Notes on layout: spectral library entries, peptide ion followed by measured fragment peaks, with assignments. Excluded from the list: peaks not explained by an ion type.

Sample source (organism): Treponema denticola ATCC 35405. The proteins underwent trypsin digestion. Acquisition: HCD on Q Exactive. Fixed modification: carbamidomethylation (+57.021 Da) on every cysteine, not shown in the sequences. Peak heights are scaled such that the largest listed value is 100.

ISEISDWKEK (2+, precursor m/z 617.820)
129.10 100 y1-H2O
130.09 20 y1-NH3
147.11 27 y1
159.09 36 W immonium
173.13 39 a2
183.11 27 b2-H2O
189.09 23 SE-CO internal
199.07 11 SE-H2O internal
201.12 32 b2
215.14 19 EI-CO internal
217.08 34 SE internal
225.12 13 EI-H2O internal
243.13 8 EI internal
258.15 15 y2-H2O
276.16 13 y2
312.16 33 b3-H2O
315.18 18 WK internal
316.15 7 ISD internal
330.17 17 b3
389.14 10 SDW internal
404.25 22 y3
590.33 40 y4
705.35 14 y5
792.39 50 y6
905.48 19 y7
1034.52 11 y8
1121.55 21 y9
How sure: 99%

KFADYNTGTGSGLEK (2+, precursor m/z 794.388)
120.08 17 F immonium
129.10 100 y1-H2O
130.09 19 y1-NH3
136.08 18 Y immonium
147.11 26 y1
159.08 2 TG internal
171.11 4 GL internal
191.12 2 FA-CO internal
202.08 2 GSG internal
216.10 7 NT internal
219.11 2 FA internal
248.18 2 a2
258.14 21 y2-H2O
276.15 10 y2
278.11 5 YN internal
329.20 6 b3-H2O
330.18 2 b3-NH3
334.14 7 FAD internal
347.21 8 b3
389.24 4 y3
444.22 2 b4-H2O
446.26 12 y4
462.24 9 b4
533.29 9 y5
590.32 13 y6
625.30 4 b5
691.36 8 y7
748.38 16 y8
785.87 2 prec-NH3++
849.43 13 y9
963.48 11 y10
1108.53 2 y11-H2O
1126.54 10 y11
1199.54 5 b12
1241.57 4 y12
1312.61 13 b13
1441.65 2 b14
1459.67 5 y14
How sure: 99%

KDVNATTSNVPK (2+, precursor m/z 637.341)
129.10 100 y1-H2O
130.09 11 y1-NH3
147.11 27 y1
173.09 5 AT internal
226.12 21 b2-H2O
226.15 23 y2-H2O
227.10 7 b2-NH3
227.14 3 y2-NH3
244.13 18 b2
244.17 89 y2
301.15 4 SNV internal
315.17 3 b6++
325.19 5 b3-H2O
329.14 3 DVN internal
343.20 9 b3
343.23 6 y3
440.21 8 b4-NH3
511.25 5 b5-NH3
528.28 7 b5
544.31 4 y5
611.31 5 b6-H2O
629.32 4 b6
645.36 4 y6
730.37 3 b7
746.41 7 y7
799.40 4 b8-H2O
913.45 6 b9-H2O
914.43 6 b9-NH3
931.46 18 b9
1002.52 4 a10
1013.49 3 b10-NH3
1030.52 8 b10
1145.58 4 y11
How sure: 99%

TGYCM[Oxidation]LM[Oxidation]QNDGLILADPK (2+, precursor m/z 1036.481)
129.10 29 y1-H2O
130.09 7 y1-NH3
133.04 7 C(cam) immonium
136.08 26 Y immonium
147.11 19 y1
159.08 3 b2
226.16 16 y2-H2O
227.18 3 LI internal
244.17 100 y2
261.13 3 M[Oxidation]L internal
286.14 3 DGL internal
308.07 8 CM[Oxidation] internal
322.14 5 b3
359.19 5 y3
400.18 4 NDGL internal
421.16 5 CM[Oxidation]L internal
430.23 6 y4
482.17 4 b4
543.32 14 y5
565.21 3 b5-CH4SO
656.40 5 y6
678.29 5 b6-CH4SO
826.50 4 y8
1055.58 4 y10
1166.61 3 y11-NH3
1183.63 4 y11
How sure: 99%